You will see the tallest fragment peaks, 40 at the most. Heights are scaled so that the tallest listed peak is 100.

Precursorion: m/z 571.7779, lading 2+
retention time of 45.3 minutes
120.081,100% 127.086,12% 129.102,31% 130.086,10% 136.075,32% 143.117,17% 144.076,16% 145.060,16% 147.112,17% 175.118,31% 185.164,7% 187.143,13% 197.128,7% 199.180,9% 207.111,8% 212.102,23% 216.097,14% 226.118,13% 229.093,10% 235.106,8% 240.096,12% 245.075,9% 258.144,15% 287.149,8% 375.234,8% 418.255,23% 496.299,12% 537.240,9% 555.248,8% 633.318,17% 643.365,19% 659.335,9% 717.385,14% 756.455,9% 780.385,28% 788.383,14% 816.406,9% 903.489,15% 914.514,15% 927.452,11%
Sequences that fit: {"SGAFFEESLR": "almost certain, 99%"}
PTMs: none
Formula: C51H75N13O17
Backbone bonds with an ion: 6 of 9
Source protein: Uncharacterized protein (PTTT1_LOCUS33043, A0A8J9T9E8)
Fragment ions:
120.081 Imm-F
145.060 b2
175.118 y1
216.097 b3
375.234 y3
633.318 y5
780.385 y6
927.452 y7

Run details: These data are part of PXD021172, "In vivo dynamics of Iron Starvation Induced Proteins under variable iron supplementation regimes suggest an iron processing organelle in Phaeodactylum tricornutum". Material from Phaeodactylum tricornutum was analysed. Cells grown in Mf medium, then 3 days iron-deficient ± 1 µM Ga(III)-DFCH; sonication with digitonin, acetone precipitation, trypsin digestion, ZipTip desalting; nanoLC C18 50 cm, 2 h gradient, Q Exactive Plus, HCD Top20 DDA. Conditions of this sample: material: cells. Digestion of the proteins employed trypsin. Spectrometer: Q Exactive Plus.